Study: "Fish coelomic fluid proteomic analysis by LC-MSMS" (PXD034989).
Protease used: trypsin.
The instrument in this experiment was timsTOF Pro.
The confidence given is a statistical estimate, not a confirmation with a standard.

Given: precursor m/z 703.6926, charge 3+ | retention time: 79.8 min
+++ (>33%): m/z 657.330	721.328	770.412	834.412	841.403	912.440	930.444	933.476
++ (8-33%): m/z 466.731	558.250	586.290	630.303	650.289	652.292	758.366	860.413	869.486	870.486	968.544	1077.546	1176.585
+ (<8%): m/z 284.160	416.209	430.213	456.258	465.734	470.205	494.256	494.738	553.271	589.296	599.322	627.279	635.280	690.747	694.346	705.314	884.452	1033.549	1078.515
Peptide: GKDADASLTAFVVIAM(ox)QEAR [0.90]
Calculated mass: 2108.0572 Da
Share of listed intensity explained: 76%
Measured neutral mass: 2108.056 Da
Stretches of unproven order: G1-A6, S7-L8, F11-V12, M16-R20
Explained peaks:
m/z 650.289: y5+
m/z 721.328: y6+
m/z 834.412: y7+
m/z 933.476: y8+
m/z 558.250: b6+
m/z 758.366: b8+
m/z 430.213: b9++
m/z 930.444: b10+
m/z 465.734: b10++
m/z 1176.585: b12+
m/z 586.290: y5-CH4SO+
m/z 657.330: y6-CH4SO+
m/z 770.412: y7-CH4SO+
m/z 869.486: y8-CH4SO+
m/z 968.544: y9-CH4SO+
m/z 841.403: b9-H2O+
m/z 912.440: b10-H2O+